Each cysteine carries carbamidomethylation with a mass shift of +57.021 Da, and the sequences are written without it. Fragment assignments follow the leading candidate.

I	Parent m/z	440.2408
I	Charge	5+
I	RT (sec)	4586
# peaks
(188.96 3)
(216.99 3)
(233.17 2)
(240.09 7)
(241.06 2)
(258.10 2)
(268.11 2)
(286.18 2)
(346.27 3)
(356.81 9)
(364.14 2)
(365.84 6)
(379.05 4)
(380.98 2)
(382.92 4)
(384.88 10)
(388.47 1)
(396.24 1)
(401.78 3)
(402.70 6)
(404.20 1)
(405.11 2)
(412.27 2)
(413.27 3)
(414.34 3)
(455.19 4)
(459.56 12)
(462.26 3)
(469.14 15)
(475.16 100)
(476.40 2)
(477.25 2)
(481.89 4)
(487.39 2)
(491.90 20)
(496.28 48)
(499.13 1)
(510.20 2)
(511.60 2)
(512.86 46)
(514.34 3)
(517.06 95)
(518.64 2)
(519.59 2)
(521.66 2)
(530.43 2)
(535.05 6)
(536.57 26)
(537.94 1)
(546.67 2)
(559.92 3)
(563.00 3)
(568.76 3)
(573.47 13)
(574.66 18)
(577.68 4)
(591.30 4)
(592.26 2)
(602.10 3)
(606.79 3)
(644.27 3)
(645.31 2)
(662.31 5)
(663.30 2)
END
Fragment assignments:
475.16,y12^3+
512.86,y13^3+ +I
536.57,y14^3+ +A
574.66,y15^3+ +N
216.99,b2 +DT
364.14,b3 +F
591.30,b5 +LN
662.31,b6 +A
469.14,y12-H2O^3+
573.47,b5-H2O
592.26,b5 isotope
663.30,b6 isotope
Candidates, best first:
#1 DTFLNAIEGHGKKIIKFEH - 99%
PTMs: none; Chemical formula: C101H157N27O28; Precursor error: -0.7 ppm; Matched intensity: 42%; Cleavages seen: 6 of 18; Protein: Enoyl-[acyl-carrier-protein] reductase, mitochondrial (etr1, Q10488); Location: 354-372; Observed mass: 2196.168 Da; Residues whose order the peaks leave open: D1-T2, E8-H19

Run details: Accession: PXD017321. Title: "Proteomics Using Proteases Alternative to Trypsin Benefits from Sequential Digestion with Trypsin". The specimen is from Schizosaccharomyces pombe OY26. Sample details: strain: oy26; material: whole cell lysate; extract: in-gel digest with AspN. Peptides were produced with Asp-N as the protease. These are CID spectra acquired on LTQ Orbitrap Elite. Fragment masses are of low resolution, good to about 0.5 m/z.